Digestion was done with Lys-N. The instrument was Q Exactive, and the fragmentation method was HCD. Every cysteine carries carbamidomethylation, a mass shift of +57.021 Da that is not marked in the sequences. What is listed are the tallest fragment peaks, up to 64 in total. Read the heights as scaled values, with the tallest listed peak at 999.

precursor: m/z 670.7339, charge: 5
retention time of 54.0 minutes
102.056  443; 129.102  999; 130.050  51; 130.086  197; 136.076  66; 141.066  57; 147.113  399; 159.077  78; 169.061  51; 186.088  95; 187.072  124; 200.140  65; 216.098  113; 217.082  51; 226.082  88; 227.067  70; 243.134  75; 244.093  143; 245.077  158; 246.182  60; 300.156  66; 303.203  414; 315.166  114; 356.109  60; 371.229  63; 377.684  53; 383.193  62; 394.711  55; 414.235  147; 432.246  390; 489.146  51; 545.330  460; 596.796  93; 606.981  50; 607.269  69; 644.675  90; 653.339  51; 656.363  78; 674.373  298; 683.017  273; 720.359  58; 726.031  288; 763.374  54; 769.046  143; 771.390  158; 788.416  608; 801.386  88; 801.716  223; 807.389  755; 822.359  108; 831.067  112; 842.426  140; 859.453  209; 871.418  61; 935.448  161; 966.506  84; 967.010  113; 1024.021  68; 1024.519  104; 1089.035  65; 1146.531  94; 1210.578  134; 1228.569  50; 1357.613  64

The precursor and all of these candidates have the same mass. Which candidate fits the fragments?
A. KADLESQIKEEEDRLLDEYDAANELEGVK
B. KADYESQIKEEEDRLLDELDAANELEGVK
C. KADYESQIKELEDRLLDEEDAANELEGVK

Answer: C
Ion types: b and y; matched: 15 for A, 19 for B and 26 for C.

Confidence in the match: confident
Labelled peaks: 102.056 [E immonium] | 129.102 [y1-H2O+] | 130.086 [y1-NH3+] | 136.076 [Y immonium] | 147.113 [y1+] | 159.077 [int(AD-CO)] | 186.088 [int(AN)] | 187.072 [int(AD)] | 200.140 [b2+] | 216.098 [int(SQ)] | 217.082 [int(ES)] | 226.082 [int(NE-H2O)] | 227.067 [int(ED-H2O)] | 243.134 [int(EL)] | 244.093 [int(NE)] | 245.077 [int(ED)] | 246.182 [y2+] | 300.156 [int(LEG)] | 303.203 [y3+] | 315.166 [b3+] | 371.229 [int(IKE)] | 394.711 [y7++] | 414.235 [y4-H2O+] | 432.246 [y4+] | 489.146 [int(DEED)] | 545.330 [y5+] | 596.796 [b10++] | 606.981 [b15+++] | 607.269 [b5+] | 644.675 [b16+++] | 653.339 [b11++] | 656.363 [y6-H2O+] | 674.373 [y6+] | 683.017 [b17+++] | 726.031 [b18+++] | 769.046 [b19+++] | 771.390 [y7-NH3+] | 788.416 [y7+] | 807.389 [b20+++] | 822.359 [b7+] | 831.067 [b21+++] | 842.426 [y8-NH3+] | 859.453 [y8+] | 935.448 [b8+] | 966.506 [b16++] | 967.010 [b16++ isotope] | 1024.021 [b17++] | 1024.519 [b17++ isotope] | 1210.578 [b20++]